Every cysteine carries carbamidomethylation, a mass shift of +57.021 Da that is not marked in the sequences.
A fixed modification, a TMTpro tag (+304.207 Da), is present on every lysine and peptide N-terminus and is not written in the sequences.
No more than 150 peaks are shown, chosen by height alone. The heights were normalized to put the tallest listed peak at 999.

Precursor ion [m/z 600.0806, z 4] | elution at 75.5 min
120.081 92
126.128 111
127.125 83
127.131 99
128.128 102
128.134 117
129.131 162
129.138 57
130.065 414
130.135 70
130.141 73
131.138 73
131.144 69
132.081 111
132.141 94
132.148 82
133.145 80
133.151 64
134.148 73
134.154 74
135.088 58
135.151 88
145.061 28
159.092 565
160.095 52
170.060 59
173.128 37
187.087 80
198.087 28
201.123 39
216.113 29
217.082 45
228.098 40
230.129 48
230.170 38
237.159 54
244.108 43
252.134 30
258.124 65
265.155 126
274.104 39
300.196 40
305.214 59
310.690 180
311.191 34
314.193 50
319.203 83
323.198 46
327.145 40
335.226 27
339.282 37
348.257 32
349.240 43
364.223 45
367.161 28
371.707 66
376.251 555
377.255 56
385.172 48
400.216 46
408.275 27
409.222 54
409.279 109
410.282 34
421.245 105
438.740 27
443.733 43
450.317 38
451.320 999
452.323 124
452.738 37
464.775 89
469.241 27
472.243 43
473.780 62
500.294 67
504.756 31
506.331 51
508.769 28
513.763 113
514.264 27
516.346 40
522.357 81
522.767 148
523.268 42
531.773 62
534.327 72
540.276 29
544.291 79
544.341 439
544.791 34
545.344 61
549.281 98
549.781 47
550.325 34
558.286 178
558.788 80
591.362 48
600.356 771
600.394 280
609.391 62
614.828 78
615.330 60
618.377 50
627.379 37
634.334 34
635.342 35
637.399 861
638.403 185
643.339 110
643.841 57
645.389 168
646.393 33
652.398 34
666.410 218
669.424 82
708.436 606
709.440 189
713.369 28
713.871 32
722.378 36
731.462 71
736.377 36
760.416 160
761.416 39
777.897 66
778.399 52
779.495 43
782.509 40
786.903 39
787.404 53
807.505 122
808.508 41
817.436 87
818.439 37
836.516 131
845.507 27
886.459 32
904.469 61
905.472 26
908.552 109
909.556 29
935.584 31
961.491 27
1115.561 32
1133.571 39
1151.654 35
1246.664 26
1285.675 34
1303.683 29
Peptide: APATDGSGTALGWTVAWK
Probability: 0.99
Molecular formula: C97[13C]14H171N23[15N]4O31; Theoretical neutral mass: 2396.2985 Da; Precursor error: -2.2 ppm; Species: Streptomyces avidinii; Peptide ends: one end was not made by the enzyme
Peak labels:
126.128	reporter
127.125	reporter
127.131	reporter
128.128	reporter
128.134	reporter
129.131	reporter
129.138	reporter
130.135	reporter
130.141	reporter
131.138	reporter
131.144	reporter
132.141	reporter
132.148	reporter
133.145	reporter
133.151	reporter
134.148	reporter
134.154	reporter
135.151	reporter
145.061	int(GS)
159.092	imm W
160.095	imm W isotope
173.128	int(TV-28)
201.123	int(TV)
216.113	int(GW-28)
217.082	int(TD)
230.129	int(AW-28)
244.108	int(GW)
258.124	int(AW)
274.104	int(TDG)
305.214	tag ion
310.690	y2-17^2+
311.191	y2-17^2+ isotope
319.203	y2^2+
348.257	a1
376.251	b1
377.255	b1 isotope
385.172	int(PATD)
451.320	y1
452.323	y1 isotope
516.346	a3
544.341	b3
545.344	b3 isotope
627.379	b4-18
637.399	y2
638.403	y2 isotope
645.389	b4
646.393	b4 isotope
708.436	y3
709.440	y3 isotope
760.416	b5
761.416	b5 isotope
807.505	y4
808.508	y4 isotope
817.436	b6
818.439	b6 isotope
886.459	b7-18
904.469	b7
905.472	b7 isotope
908.552	y5
909.556	y5 isotope
961.491	b8
1115.561	b10-18
1133.571	b10
1151.654	y7
1246.664	b11
1285.675	b12-18
1303.683	b12

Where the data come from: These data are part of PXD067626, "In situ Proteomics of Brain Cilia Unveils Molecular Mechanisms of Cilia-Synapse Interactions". Organism(s): Mus musculus. Sample conditions: extract: streptavidin-enriched biotinylated proteins; fraction: fraction 10. Proteolytic enzyme: trypsin. The data were collected using HCD fragmentation.